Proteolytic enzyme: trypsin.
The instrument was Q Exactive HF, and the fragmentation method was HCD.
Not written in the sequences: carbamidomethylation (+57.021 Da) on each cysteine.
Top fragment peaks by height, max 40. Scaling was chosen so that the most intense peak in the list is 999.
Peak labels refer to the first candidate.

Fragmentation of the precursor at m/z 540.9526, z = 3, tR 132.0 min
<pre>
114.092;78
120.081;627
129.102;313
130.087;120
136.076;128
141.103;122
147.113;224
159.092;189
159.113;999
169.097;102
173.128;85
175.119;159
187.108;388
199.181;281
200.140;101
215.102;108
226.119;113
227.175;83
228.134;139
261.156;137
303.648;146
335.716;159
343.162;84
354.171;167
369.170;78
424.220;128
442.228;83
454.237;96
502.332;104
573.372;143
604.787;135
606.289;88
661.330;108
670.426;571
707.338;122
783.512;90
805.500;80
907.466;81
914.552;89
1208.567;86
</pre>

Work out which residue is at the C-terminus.
K (lysine).

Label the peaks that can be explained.
Imm-F (120.081), y1-H2O (129.102), y1-NH3 (130.087), y1 (147.113), Imm-W (159.092), a2 (159.113), b2-H2O (169.097), b2 (187.108), IL-CO internal (199.181), DV internal (215.102), IL internal (227.175), y2 (261.156), y7^2+ (454.237), y9^2+ (604.787), y10^2+ (661.330), y7 (907.466), y9 (1208.567)

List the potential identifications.
  SVILWDVRDFENK | 99%
Further peaks fit a co-eluting peptide: TPEELHMLPAITLR (3+, m/z 540.97): y1 (175.119), y4 (502.332), y5 (573.372), y6 (670.426), b6 (707.338), y7 (783.512), y8 (914.552)